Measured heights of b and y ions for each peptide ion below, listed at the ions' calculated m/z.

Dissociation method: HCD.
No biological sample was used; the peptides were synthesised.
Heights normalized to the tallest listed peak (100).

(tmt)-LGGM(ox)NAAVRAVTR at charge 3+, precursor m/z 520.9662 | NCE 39
[175.119, 100] (y(1));
[276.167, 11] (y(2));
[301.690, 5] (y(5)^2);
[343.254, 23] (b(1));
[351.224, 7] (y(6)^2);
[375.235, 12] (y(3));
[386.743, 12] (y(7)^2);
[400.276, 9] (b(2));
[422.262, 5] (y(8)^2);
[446.272, 44] (y(4));
[457.297, 47] (b(3));
[479.283, 32] (y(9)^2);
[602.373, 7] (y(5));
[604.333, 19] (b(4));
[718.376, 12] (b(5))

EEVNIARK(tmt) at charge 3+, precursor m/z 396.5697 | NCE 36
[259.092, 3] (b(2));
[266.692, 4] (y(2)^2);
[302.211, 27] (y(3)^2);
[358.753, 33] (y(4)^2);
[376.276, 28] (y(1));
[415.774, 100] (y(5)^2);
[465.308, 65] (y(6)^2);
[529.830, 11] (y(7)^2);
[603.414, 3] (y(3))

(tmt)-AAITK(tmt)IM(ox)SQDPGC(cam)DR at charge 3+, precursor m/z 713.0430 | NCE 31
[175.119, 10] (y(1));
[301.207, 3] (b(1));
[372.244, 2] (b(2));
[472.321, 4] (b(5)^2);
[485.328, 2] (b(3));
[528.863, 6] (b(6)^2);
[586.376, 1] (b(4));
[602.380, 3] (b(7)^2);
[604.251, 100] (y(5));
[709.926, 2] (b(9)^2);
[767.439, 80] (b(10)^2);
[918.961, 1] (y(14)^2);
[934.368, 1] (y(8));
[982.005, 5] (b(14)^2)

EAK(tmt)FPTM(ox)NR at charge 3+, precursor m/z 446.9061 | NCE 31
[175.119, 27] (y(1));
[201.087, 4] (b(2));
[289.162, 5] (y(2));
[317.652, 19] (y(5)^2);
[391.187, 4] (y(6)^2);
[436.197, 10] (y(3));
[537.245, 30] (y(4));
[558.345, 91] (b(3));
[569.816, 12] (y(7)^2);
[634.298, 100] (y(5));
[705.413, 11] (b(4));
[781.366, 6] (y(6))

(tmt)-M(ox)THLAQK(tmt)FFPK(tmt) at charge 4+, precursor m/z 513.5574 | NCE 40
[237.168, 8] (y(2)^2);
[308.160, 31] (b(3)^2);
[364.702, 9] (b(4)^2);
[376.276, 27] (y(1));
[377.206, 6] (b(1));
[400.220, 6] (b(5)^2);
[428.921, 7] (b(7)^3);
[464.250, 3] (b(6)^2);
[473.328, 100] (y(2));
[477.944, 1] (b(8)^3);
[478.253, 11] (b(2));
[525.326, 1] (y(9)^3);
[562.865, 12] (y(5)^2);
[615.312, 22] (b(3));
[620.397, 13] (y(3));
[626.895, 13] (y(6)^2);
[662.413, 32] (y(7)^2);
[718.955, 8] (y(8)^2);
[728.396, 1] (b(4));
[767.465, 8] (y(4));
[799.433, 1] (b(5))

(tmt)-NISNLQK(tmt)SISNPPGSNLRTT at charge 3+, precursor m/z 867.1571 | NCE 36
[221.113, 3] (y(2));
[344.213, 65] (b(1));
[377.214, 5] (y(3));
[423.227, 5] (y(8)^2);
[457.297, 32] (b(2));
[471.754, 19] (y(9)^2);
[490.298, 5] (y(4));
[544.329, 16] (b(3));
[604.341, 3] (y(5));
[628.890, 41] (b(7)^2);
[658.372, 35] (b(4));
[672.406, 59] (b(8)^2);
[691.373, 5] (y(6));
[728.948, 30] (b(9)^2);
[748.395, 11] (y(7));
[771.456, 22] (b(5));
[772.464, 43] (b(10)^2);
[829.486, 100] (b(11)^2);
[845.448, 38] (y(8));
[850.978, 11] (y(14)^2);
[878.012, 5] (b(12)^2);
[899.515, 22] (b(6));
[915.008, 5] (y(15)^2);
[942.500, 100] (y(9));
[1028.571, 8] (y(17)^2);
[1056.543, 19] (y(10));
[1072.087, 11] (y(18)^2);
[1112.129, 5] (b(17)^2);
[1128.629, 5] (y(19)^2);
[1143.575, 32] (y(11));
[1256.659, 8] (y(12));
[1343.691, 16] (y(13));
[1657.964, 3] (b(11))

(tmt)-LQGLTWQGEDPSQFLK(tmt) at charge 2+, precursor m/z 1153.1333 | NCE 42
[343.254, 98] (b(1));
[376.276, 100] (y(1));
[471.313, 72] (b(2));
[489.360, 41] (y(2));
[528.334, 79] (b(3));
[636.428, 26] (y(3));
[641.418, 50] (b(4));
[742.466, 39] (b(5));
[764.487, 6] (y(4));
[851.519, 5] (y(5));
[928.545, 7] (b(6));
[948.572, 44] (y(6));
[1056.604, 7] (b(7));
[1063.599, 3] (y(7));
[1113.625, 2] (b(8));
[1242.668, 2] (b(9));
[1249.663, 3] (y(9));
[1357.695, 6] (b(10))

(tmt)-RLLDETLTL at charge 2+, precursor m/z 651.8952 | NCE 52
[132.102, 16] (y(1));
[233.150, 13] (y(2));
[364.237, 100] (b(4)^2);
[386.271, 21] (b(1));
[428.758, 13] (b(5)^2);
[479.282, 3] (b(6)^2);
[499.355, 5] (b(2));
[612.439, 9] (b(3));
[727.466, 41] (b(4));
[856.509, 8] (b(5));
[957.557, 1] (b(6))

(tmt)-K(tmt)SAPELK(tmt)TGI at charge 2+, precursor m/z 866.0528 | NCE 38
[189.123, 1] (y(2));
[486.300, 8] (b(5)^2);
[542.842, 4] (b(6)^2);
[587.428, 73] (b(1));
[647.429, 35] (y(4));
[674.460, 41] (b(2));
[721.471, 100] (b(7)^2);
[745.497, 65] (b(3));
[760.513, 32] (y(5));
[771.995, 34] (b(8)^2);
[800.505, 31] (b(9)^2);
[842.550, 4] (b(4));
[889.556, 3] (y(6));
[971.593, 35] (b(5));
[986.608, 61] (y(7));
[1057.646, 18] (y(8));
[1084.677, 17] (b(6));
[1144.677, 34] (y(9))

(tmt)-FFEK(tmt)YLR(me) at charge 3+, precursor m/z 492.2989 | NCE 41
[189.135, 100] (y(1));
[302.219, 8] (y(2));
[377.239, 25] (b(1));
[411.774, 14] (y(4)^2);
[465.282, 9] (y(3));
[476.295, 6] (y(5)^2);
[505.807, 65] (b(4)^2);
[524.307, 21] (b(2));
[549.829, 21] (y(6)^2);
[587.339, 30] (b(5)^2);
[643.881, 11] (b(6)^2);
[653.350, 22] (b(3));
[822.540, 2] (y(4));
[951.582, 1] (y(5));
[1098.651, 3] (y(6))

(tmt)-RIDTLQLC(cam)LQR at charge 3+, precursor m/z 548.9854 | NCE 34
[175.119, 15] (y(1));
[193.639, 3] (b(1)^2);
[288.650, 2] (y(4)^2);
[303.178, 4] (y(2));
[307.695, 100] (b(3)^2);
[345.192, 1] (y(5)^2);
[358.219, 8] (b(4)^2);
[414.761, 6] (b(5)^2);
[416.262, 7] (y(3));
[478.790, 29] (b(6)^2);
[535.332, 15] (b(7)^2);
[576.292, 20] (y(4));
[614.382, 2] (b(3));
[615.347, 17] (b(8)^2);
[671.889, 5] (b(9)^2);
[689.376, 17] (y(5));
[715.430, 1] (b(4));
[735.919, 6] (b(10)^2);
[817.435, 10] (y(6));
[828.514, 2] (b(5));
[930.519, 4] (y(7));
[956.573, 2] (b(6));
[1031.567, 14] (y(8))

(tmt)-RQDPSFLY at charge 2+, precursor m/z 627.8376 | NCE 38
[182.081, 21] (y(1));
[295.165, 21] (y(2));
[363.708, 6] (b(4)^2);
[386.271, 12] (b(1));
[407.224, 38] (b(5)^2);
[480.759, 56] (b(6)^2);
[514.330, 3] (b(2));
[537.301, 24] (b(7)^2);
[626.318, 12] (y(5));
[629.357, 100] (b(3));
[813.442, 12] (b(5));
[960.510, 18] (b(6))

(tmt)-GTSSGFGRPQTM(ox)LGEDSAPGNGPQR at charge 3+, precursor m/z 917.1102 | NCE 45
[175.119, 47] (y(1));
[286.151, 8] (y(5)^2);
[287.192, 18] (b(1));
[388.239, 13] (b(2));
[400.230, 11] (y(3));
[457.252, 24] (y(4));
[475.271, 11] (b(3));
[490.262, 22] (b(8)^2);
[538.788, 6] (b(9)^2);
[562.303, 18] (b(4));
[571.295, 6] (y(5));
[619.325, 49] (b(5));
[628.316, 9] (y(6));
[653.341, 10] (b(11)^2);
[725.369, 49] (y(7));
[766.393, 26] (b(6));
[796.406, 18] (y(8));
[823.415, 21] (b(7));
[883.438, 100] (y(9));
[998.465, 16] (y(10));
[1127.508, 8] (y(11));
[1184.529, 23] (y(12));
[1297.613, 13] (y(13))